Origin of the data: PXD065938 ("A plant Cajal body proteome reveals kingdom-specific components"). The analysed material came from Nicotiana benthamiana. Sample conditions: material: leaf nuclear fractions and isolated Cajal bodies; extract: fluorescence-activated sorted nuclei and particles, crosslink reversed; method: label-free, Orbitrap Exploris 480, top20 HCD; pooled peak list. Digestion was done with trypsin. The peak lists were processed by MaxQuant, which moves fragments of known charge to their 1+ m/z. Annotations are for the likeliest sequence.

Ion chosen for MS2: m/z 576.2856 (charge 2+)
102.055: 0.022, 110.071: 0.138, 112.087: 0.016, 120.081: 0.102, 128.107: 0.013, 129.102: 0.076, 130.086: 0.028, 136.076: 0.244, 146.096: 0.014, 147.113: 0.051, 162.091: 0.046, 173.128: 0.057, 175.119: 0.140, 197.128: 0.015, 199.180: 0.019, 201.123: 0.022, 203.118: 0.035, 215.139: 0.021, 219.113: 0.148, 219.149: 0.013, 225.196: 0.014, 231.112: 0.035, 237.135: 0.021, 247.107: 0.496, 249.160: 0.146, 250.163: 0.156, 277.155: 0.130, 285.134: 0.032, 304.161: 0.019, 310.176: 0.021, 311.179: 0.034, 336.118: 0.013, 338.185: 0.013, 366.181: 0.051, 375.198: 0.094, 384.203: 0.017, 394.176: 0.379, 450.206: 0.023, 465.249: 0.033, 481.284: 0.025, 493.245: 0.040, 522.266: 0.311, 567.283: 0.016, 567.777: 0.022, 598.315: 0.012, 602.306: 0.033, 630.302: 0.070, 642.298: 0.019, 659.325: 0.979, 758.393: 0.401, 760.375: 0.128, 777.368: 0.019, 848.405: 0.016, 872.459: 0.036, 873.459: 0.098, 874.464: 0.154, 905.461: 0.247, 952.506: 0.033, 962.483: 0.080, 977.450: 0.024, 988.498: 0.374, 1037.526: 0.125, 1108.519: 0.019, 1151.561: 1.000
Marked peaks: 1151.561: prec, 659.325: y5, 247.107: b2, 758.393: y6, 394.176: b3, 522.266: y4, 905.461: y7, 136.076: Y immonium, 219.113: a2, 175.119: y1, 110.071: H immonium, 120.081: F immonium, 375.198: y3, 962.483: y8, 630.302: b5, 366.181: a3, 162.091: a1, 493.245: b4, 602.306: a5, 465.249: a4, 285.134: int(HF), 977.450: b8, 567.777: prec-NH3²⁺, 102.055: E immonium, 237.135: int(VH), 304.161: y2, 642.298: y5-NH3, 777.368: b6, 384.203: int(FVH), 848.405: b7, 567.283: prec-H2O²⁺, 112.087: R-NH3 immonium
Candidates, best first: {"(+26)-YGFVHFAER": "fairly high, 85%", "something else": "very low, 15%"}
Mods: an acetaldehyde adduct on the N-terminus
Theoretical neutral mass: 1150.5560 Da
Precursor error: +0.6 ppm
Intensity explained: 73%
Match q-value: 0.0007